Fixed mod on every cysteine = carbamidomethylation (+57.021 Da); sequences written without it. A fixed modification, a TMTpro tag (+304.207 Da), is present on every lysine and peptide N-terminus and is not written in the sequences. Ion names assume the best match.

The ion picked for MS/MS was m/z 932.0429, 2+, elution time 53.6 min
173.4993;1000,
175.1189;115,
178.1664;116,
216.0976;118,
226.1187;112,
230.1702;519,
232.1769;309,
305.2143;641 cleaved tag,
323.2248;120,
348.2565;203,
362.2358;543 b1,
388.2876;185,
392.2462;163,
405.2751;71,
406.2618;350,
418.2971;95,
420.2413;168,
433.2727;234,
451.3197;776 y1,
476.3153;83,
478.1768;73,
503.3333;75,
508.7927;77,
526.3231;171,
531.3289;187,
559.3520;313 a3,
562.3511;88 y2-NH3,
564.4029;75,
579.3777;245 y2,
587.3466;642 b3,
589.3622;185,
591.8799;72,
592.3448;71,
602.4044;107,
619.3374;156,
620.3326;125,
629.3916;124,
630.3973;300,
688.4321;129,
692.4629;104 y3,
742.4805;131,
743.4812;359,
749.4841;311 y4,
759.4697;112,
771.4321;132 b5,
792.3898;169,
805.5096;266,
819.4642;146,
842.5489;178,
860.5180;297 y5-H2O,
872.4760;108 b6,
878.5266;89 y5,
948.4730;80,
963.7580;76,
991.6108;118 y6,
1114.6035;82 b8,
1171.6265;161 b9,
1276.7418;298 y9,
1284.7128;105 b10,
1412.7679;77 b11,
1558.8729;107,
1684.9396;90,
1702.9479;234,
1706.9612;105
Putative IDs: {"GPQPSTLEGLQK": "99%"}
Calculated monoisotopic mass: 1862.0759 Da
Explained intensity: 39%
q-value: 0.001
Source protein: Erythrocyte membrane protein band 4.1-like 3 (Epb41l3, A0A8I6AAL7)

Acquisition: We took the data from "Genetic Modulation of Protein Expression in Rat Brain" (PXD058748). The sample comes from Rattus norvegicus. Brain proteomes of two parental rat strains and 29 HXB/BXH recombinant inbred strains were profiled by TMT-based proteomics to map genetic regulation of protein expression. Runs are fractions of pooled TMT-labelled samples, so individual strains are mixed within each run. The sample: material: whole brain. Protein cleavage by trypsin. Peptides were fragmented with HCD and the spectra were recorded on Orbitrap Fusion.